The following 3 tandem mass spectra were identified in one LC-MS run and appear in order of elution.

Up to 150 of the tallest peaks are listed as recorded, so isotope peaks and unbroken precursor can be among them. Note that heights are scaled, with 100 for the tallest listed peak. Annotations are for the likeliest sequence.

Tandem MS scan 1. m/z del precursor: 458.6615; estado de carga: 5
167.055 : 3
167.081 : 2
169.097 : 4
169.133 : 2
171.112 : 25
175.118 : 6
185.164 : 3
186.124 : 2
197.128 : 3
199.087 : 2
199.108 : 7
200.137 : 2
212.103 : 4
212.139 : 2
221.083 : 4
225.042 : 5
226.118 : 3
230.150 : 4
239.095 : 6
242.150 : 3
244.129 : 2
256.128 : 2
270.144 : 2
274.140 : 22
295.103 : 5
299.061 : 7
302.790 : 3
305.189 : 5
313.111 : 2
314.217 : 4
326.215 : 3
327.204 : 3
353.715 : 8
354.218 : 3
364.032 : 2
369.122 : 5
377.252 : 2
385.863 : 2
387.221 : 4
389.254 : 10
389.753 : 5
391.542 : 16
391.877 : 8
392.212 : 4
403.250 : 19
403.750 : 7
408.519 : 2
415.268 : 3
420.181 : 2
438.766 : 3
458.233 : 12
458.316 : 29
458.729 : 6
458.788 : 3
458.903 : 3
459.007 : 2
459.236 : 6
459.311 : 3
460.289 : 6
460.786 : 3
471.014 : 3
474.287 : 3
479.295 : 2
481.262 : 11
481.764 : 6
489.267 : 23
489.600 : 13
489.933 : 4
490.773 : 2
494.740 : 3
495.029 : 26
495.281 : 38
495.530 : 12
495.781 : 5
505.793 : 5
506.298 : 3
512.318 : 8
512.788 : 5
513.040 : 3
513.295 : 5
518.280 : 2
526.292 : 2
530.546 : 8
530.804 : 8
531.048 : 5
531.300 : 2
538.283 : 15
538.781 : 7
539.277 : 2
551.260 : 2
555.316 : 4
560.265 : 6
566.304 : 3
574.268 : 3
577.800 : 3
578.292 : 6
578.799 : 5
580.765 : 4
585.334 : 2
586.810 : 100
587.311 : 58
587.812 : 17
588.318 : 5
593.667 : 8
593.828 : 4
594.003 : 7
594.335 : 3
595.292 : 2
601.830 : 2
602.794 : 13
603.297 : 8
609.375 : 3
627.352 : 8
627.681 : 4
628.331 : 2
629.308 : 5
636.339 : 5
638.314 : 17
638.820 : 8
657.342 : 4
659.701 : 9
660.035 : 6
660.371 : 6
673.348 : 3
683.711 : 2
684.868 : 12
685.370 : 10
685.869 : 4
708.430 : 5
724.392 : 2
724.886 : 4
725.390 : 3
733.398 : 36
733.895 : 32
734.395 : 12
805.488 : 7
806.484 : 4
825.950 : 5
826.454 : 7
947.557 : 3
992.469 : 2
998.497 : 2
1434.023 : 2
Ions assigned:
m/z 175.12: y1
m/z 387.22: y7++
m/z 481.26: y9++
m/z 538.28: y10++
m/z 586.81: y11++
m/z 391.54: y11+++
m/z 636.34: y12++
m/z 684.87: y13++
m/z 733.40: y14++
m/z 489.27: y14+++
m/z 825.95: y16++
m/z 593.67: y17+++
m/z 627.35: y18+++
m/z 659.70: y19+++
m/z 171.11: b2
m/z 242.15: b3
m/z 657.34: y6-NH3
m/z 577.80: y11-H2O++
m/z 578.29: y11-NH3++
m/z 724.39: y14-H2O++
m/z 724.89: y14-NH3++
m/z 169.10: int(AP)
m/z 169.13: int(PV-CO)
m/z 186.12: int(KG)
m/z 197.13: int(PV)
m/z 199.11: int(PT)
m/z 212.10: int(PN)
m/z 212.14: int(TK-H2O)
m/z 230.15: int(TK)
m/z 270.14: int(APT)
m/z 314.22: int(KGK)
m/z 327.20: int(PTK)
m/z 415.27: int(TKGK)
m/z 512.32: int(PTKGK)
m/z 609.38: int(PTKGKP)
m/z 391.88: y11+++ iso1
m/z 392.21: y11+++ iso2
m/z 481.76: y9++ iso1
m/z 489.60: y14+++ iso1
m/z 489.93: y14+++ iso2
m/z 538.78: y10++ iso1
m/z 578.80: y11-NH3++ iso1
m/z 587.31: y11++ iso1
m/z 587.81: y11++ iso2
m/z 588.32: y11++ iso3
m/z 594.00: y17+++ iso1
m/z 594.34: y17+++ iso2
m/z 627.68: y18+++ iso1
m/z 660.04: y19+++ iso1
m/z 660.37: y19+++ iso2
m/z 685.37: y13++ iso1
m/z 685.87: y13++ iso2
m/z 725.39: y14-NH3++ iso1
m/z 733.90: y14++ iso1
m/z 734.40: y14++ iso2
m/z 826.45: y16++ iso1
Peptide call: AVAAPTKGKPPVPNSTVSARGQR
ID confidence: 0.99
Modified residues: none
Matched intensity: 55%
Cleavages seen: 14 of 22
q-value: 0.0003
Precursor neutral mass: 2288.271 Da

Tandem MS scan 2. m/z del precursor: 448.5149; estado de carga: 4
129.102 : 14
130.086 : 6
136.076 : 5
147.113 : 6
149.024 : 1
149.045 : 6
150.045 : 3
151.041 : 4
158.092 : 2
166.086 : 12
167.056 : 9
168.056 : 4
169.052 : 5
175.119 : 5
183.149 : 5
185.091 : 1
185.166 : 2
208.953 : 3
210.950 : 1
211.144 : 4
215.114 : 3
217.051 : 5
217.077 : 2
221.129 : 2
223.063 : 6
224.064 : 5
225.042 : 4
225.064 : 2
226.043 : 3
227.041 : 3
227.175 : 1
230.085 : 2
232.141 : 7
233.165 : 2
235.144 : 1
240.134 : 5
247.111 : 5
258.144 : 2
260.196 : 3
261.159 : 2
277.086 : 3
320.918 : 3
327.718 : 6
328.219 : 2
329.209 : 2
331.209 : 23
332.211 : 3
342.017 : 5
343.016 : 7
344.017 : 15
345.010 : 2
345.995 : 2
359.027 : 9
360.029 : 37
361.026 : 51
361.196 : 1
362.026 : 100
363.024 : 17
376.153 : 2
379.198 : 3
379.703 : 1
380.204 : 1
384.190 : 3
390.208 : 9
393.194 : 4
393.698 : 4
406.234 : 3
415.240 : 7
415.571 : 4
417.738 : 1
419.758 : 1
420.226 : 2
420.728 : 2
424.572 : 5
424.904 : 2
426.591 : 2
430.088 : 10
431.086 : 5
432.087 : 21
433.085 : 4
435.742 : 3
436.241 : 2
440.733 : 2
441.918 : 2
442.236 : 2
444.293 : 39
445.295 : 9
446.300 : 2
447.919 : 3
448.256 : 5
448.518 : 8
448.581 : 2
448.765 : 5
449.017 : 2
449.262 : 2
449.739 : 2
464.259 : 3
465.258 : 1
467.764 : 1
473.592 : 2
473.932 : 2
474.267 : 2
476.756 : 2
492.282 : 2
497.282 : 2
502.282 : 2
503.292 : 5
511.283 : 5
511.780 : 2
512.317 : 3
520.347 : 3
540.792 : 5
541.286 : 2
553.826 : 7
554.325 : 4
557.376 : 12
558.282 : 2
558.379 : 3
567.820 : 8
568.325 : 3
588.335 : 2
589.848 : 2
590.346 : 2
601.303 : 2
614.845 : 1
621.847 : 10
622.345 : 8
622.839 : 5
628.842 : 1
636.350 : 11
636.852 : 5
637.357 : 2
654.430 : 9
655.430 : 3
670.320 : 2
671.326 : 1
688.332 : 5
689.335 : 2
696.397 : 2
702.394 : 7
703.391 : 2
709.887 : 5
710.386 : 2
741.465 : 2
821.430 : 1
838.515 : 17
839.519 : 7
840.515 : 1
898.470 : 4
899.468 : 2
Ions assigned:
m/z 147.11: y1
m/z 260.20: y2
m/z 520.35: y4
m/z 329.21: y5++
m/z 512.32: b4
m/z 467.76: b7++
m/z 511.28: b8++
m/z 567.82: b9++
m/z 636.35: b10++
m/z 424.57: b10+++
m/z 709.89: b11++
m/z 473.59: b11+++
m/z 129.10: y1-H2O
m/z 130.09: y1-NH3
m/z 502.28: b8-H2O++
m/z 448.52: parent++++
m/z 424.90: b10+++ iso1
m/z 448.77: parent++++ iso1
m/z 449.02: parent++++ iso2
m/z 511.78: b8++ iso1
m/z 568.33: b9++ iso1
m/z 636.85: b10++ iso1
m/z 637.36: b10++ iso2
m/z 710.39: b11++ iso1
Peptide call: RILEERHSIHFIIK
ID confidence: 0.90
Modified residues: none
Matched intensity: 13%
Cleavages seen: 8 of 13
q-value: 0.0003
Precursor neutral mass: 1790.030 Da
Looks chimeric with: VM(ox)EKPSPLLVGR, charge 3, m/z 447.92; its peaks: y1 175.12, y2 232.14, b2 247.11, y3 331.21, b3 376.15, y4 444.29, y5 557.38, b5 601.30, y6 654.43, b6 688.33, y7 741.47, y8 838.52, b8 898.47

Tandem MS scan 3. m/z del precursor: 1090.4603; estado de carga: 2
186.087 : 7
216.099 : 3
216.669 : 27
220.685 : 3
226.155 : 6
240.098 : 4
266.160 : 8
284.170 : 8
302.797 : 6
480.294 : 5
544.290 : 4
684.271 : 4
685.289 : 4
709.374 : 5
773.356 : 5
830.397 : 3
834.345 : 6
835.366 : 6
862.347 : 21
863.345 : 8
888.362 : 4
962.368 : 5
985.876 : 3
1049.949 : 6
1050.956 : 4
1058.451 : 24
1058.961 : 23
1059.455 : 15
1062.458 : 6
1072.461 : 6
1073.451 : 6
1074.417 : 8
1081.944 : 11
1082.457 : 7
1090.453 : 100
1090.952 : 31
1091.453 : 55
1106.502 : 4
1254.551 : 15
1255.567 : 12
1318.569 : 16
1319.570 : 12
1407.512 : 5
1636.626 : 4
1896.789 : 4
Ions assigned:
m/z 284.17: y2
m/z 544.29: y4
m/z 773.36: y6
m/z 1318.57: y11
m/z 186.09: b2
m/z 862.35: b7
m/z 1074.42: b9
m/z 1636.63: b14
m/z 266.16: y2-H2O
m/z 480.29: y4-CH4SO
m/z 834.35: a7
m/z 1058.45: parent-CH4SO++
m/z 1081.94: parent-NH3++
m/z 1090.45: parent++
m/z 863.35: b7 iso1
m/z 1058.96: parent-CH4SO++ iso1
m/z 1059.46: parent-CH4SO++ iso2
m/z 1090.95: parent++ iso1
m/z 1091.45: parent++ iso2
m/z 1319.57: y11 iso1
Peptide call: GQYNFDHPDAFDNDLM(ox)HK
ID confidence: 0.90
Modified residues: oxidation on M16
Matched intensity: 70%
Cleavages seen: 6 of 17
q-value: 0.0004
Precursor neutral mass: 2178.906 Da

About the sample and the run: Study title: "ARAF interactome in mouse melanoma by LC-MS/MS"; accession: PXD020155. Source organism: Mus musculus. Recorded for this sample: strain: NRAS-mutated mouse melanoma cells; material: cultured melanoma cells; medium: HAM F-12 with 10% fetal bovine serum; extract: anti-ARAF immunoprecipitation, on-bead tryptic digest. Cleaved with trypsin. The fragmentation method was HCD, and the measurements were made on Q Exactive HF-X.